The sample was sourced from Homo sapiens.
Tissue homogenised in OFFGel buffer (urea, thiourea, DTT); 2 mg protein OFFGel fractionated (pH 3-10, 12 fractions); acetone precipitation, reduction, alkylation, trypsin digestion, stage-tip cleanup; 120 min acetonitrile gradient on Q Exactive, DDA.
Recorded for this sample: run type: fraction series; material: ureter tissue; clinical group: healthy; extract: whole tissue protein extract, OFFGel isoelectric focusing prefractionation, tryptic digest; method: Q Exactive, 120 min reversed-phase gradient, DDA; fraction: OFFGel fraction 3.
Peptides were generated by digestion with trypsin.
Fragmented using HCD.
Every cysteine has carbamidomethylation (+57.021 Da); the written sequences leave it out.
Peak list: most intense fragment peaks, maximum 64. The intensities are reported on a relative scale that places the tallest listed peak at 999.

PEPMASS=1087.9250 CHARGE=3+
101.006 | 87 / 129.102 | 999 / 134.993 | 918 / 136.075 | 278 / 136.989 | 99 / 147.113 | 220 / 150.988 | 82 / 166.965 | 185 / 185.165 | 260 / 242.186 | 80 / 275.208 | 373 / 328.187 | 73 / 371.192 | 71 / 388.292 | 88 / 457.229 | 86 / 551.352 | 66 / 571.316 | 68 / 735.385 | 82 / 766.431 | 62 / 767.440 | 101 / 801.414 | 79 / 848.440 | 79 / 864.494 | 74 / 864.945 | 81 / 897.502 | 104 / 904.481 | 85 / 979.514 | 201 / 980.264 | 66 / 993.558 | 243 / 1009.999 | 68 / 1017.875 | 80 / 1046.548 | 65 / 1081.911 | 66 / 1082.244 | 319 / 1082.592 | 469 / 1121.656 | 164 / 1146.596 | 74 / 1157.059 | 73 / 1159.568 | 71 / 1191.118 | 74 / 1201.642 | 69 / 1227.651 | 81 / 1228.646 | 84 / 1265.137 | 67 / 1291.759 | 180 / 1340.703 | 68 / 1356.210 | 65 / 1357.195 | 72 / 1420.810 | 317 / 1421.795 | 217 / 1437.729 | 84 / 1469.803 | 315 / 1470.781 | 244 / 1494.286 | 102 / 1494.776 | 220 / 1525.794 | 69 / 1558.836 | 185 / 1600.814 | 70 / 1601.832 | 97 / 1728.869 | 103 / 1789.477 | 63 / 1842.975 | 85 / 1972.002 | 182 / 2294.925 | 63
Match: VLDELTLARTDLEMQIEGLKEELAYLKK, probability 99%
Chemical formula: C145H245N35O47S; Intensity explained: 54%
Annotated peaks:
y1-H2O	129.102
immonium Y	136.075
y1	147.113
a2	185.165
y2	275.208
b3	328.187
internal-QIE	371.192
y3	388.292
b4	457.229
y4	551.352
b13^2	735.385
b7-H2O	766.431
y13^2	767.440
b15^2	864.945
y8	993.558
precursor-H2O^3	1081.911
precursor-NH3^3	1082.244
y9	1121.656
b21-NH3^2	1191.118
b11	1227.651
b11 isotope	1228.646
y11	1291.759
b24^2	1356.210
y12	1420.810
b25^2	1437.729
b13	1469.803
b26^2	1494.286
b26^2 isotope	1494.776
b14	1600.814
b15	1728.869